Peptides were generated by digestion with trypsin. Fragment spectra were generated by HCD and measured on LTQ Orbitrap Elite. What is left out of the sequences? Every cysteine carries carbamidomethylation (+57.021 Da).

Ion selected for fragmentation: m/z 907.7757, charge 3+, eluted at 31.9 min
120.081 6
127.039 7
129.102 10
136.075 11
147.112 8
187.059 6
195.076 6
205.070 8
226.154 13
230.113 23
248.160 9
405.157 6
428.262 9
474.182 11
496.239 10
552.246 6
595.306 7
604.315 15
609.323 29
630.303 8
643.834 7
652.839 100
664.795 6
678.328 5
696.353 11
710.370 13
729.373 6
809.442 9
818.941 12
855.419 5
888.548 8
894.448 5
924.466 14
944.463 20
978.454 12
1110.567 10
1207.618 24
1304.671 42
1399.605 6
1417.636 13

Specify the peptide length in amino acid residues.
25 residues long.

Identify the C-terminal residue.
The residue is lysine (K).

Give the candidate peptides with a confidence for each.
TQEDPKPFCVGSAPPSVDVTPTYTK (prob. 0.99)

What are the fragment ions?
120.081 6 immonium F
127.039 7 none
129.102 10 y1-H2O
136.075 11 immonium Y
147.112 8 y1
187.059 6 none
195.076 6 none
205.070 8 none
226.154 13 internal PK
230.113 23 b2
248.160 9 y2
405.157 6 internal PFC
428.262 9 none
474.182 11 b4
496.239 10 internal PPSVD
552.246 6 b9(2+)
595.306 7 y11-H2O(2+)
604.315 15 y11(2+)
609.323 29 y5
630.303 8 internal PKPFC
643.834 7 y12-H2O(2+)
652.839 100 y12(2+)
664.795 6 b12-H2O(2+)
678.328 5 none
696.353 11 none
710.370 13 y6
729.373 6 internal PKPFCV
809.442 9 y7
818.941 12 none
855.419 5 none
888.548 8 none
894.448 5 none
924.466 14 y8
944.463 20 none
978.454 12 none
1110.567 10 y10
1207.618 24 y11
1304.671 42 y12
1399.605 6 none
1417.636 13 b13

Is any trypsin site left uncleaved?
None.

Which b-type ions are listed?
b2, b4, b9 and b13.